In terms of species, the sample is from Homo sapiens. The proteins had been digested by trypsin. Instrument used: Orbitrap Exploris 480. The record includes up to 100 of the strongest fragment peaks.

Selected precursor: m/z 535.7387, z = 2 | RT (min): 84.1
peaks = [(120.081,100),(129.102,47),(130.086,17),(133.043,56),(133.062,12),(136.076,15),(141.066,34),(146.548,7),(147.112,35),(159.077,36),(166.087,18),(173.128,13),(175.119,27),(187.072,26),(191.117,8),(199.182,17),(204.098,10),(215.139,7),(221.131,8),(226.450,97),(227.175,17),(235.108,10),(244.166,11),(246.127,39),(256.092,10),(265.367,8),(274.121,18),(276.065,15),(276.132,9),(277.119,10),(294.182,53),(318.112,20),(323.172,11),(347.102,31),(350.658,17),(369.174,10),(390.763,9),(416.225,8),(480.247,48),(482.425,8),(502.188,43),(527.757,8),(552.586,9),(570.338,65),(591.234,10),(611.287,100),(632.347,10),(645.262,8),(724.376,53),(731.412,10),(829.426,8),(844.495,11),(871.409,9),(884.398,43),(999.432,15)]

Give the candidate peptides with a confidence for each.
ADC(cam)LMGEFK - 0.90

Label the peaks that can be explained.
120.081 → imm. F
129.102 → y1-H2O
130.086 → y1-NH3
133.043 → imm. C(cam)
147.112 → y1
159.077 → a2
187.072 → b2
246.127 → internal C(cam)L-CO
274.121 → internal C(cam)L
276.065 → internal DC(cam)
277.119 → internal EF
294.182 → y2
318.112 → internal MGE
347.102 → b3
480.247 → y4
591.234 → b5
611.287 → y5
724.376 → y6
884.398 → y7
999.432 → y8